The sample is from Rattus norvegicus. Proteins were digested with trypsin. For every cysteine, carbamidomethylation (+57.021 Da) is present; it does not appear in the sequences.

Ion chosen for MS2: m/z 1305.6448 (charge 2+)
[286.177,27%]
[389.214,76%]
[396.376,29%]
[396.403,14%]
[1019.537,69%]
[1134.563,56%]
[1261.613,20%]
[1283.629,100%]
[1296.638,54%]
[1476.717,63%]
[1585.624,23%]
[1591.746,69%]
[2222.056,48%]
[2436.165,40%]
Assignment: SVVLYTTPTTYIDDITVTTDVDR with a sodium ion in place of a proton (+21.982 Da) (unlocalised) - low
Peak assignments:
b3: 286.177
y3: 389.214
y9: 1019.537
y10: 1134.563
parent-H2O++: 1296.638
b13: 1476.717
b14: 1591.746
b20: 2222.056
b22: 2436.165